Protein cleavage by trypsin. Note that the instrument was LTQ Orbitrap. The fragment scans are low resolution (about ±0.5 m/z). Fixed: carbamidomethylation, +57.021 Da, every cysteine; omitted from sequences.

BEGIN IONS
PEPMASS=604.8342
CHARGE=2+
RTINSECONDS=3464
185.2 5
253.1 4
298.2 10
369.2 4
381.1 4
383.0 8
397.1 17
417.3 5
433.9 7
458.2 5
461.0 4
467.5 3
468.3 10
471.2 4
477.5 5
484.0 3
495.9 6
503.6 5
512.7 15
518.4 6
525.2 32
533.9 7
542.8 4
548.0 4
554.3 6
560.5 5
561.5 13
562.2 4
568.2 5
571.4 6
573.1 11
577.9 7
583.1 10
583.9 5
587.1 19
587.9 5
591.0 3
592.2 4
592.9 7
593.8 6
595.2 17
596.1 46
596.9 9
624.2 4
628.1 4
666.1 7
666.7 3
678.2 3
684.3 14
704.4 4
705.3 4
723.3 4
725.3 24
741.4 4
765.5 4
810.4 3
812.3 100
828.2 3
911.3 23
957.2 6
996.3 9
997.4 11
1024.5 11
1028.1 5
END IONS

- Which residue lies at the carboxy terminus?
  Arginine, i.e. R.

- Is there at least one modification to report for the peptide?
  Yes, specifically a heavy SILAC label on R12.

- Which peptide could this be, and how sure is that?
  IALVSEAGSEAR[Label:13C(6)]
Chance of being right: 99%
Runners-up: none in contention

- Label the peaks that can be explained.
  y8 812.3, y5 525.2, y7 725.3, y9 911.3, b6-H2O 595.2, b4 397.1, y10++ 512.7, b7 684.3, y10 1024.5, b3 298.2, y4 468.3, b2 185.2, b8 741.4, b8-H2O 723.3, y3 381.1, a4 369.2, b9-H2O 810.4

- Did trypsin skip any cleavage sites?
  Count: 0.

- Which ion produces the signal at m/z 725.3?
  The ion y7 gives the peak at m/z 725.3; it corresponds to the last 7 residues (EAGSEAR), charge 1+.

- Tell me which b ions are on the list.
  b2, b3, b4, b7 and b8.

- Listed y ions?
  y3, y4, y5, y7, y8, y9 and y10.